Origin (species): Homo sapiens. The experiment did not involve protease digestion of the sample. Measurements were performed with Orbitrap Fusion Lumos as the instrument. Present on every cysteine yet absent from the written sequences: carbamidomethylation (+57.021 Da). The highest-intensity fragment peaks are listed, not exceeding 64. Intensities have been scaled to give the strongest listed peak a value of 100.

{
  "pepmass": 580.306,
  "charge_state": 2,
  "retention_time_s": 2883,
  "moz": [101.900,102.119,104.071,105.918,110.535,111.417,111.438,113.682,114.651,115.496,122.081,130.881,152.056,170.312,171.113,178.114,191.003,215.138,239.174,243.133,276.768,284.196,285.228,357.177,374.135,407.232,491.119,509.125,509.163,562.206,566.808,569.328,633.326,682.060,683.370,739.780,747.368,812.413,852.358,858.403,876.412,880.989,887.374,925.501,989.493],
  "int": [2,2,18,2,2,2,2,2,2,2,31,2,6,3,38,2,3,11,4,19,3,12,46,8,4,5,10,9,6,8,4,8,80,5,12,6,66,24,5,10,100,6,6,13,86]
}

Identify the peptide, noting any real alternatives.
AVIENPEM(ox)LK - 0.99

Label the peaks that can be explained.
y3 407.23 | y5 633.33 | y6 747.37 | y7 876.41 | y8 989.49 | b2 171.11 | b3 284.20 | y5-CH4SO 569.33 | y6-CH4SO 683.37 | y7-CH4SO 812.41 | y7-H2O 858.40 | y8-CH4SO 925.50 | internal IE-CO 215.14 | internal IE 243.13 | internal IEN 357.18 | internal PEM(ox) 374.14

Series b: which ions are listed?
b2 and b3.